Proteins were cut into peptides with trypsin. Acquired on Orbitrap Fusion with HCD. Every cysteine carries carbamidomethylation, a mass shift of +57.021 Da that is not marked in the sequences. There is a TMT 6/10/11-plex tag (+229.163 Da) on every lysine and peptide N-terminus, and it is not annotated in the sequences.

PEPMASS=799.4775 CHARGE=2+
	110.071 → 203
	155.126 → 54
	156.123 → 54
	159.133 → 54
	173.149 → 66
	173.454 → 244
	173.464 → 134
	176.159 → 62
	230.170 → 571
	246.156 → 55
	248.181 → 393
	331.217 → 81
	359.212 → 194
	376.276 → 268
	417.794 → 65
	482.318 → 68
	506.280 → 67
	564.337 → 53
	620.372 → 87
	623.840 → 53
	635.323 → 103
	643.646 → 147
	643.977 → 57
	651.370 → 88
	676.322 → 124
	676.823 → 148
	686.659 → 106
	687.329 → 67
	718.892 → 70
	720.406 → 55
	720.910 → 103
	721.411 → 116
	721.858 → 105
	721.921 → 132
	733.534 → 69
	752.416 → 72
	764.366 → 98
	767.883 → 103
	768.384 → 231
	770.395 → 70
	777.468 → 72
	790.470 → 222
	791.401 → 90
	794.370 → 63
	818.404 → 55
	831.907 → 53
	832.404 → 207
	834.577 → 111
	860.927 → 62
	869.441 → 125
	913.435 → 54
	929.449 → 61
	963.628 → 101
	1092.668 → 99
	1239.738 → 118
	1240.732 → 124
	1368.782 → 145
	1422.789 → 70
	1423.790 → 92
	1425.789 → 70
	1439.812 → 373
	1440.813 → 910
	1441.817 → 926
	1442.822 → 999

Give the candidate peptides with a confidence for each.
EFEETKK (secure)

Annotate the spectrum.
tag ion (230.170), y1 (376.276), precursor-H2O 2+ (790.470), b1 (359.212), y6 M+1 (1240.732), y6 (1239.738), y3 (834.577), b3 (635.323), y4 (963.628), y5 (1092.668), b4 (764.366), y6 2+ (620.372), a1 (331.217), y2 (733.534), y4 2+ (482.318), b2 (506.280)

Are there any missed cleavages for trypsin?
Missed after K6; count 1.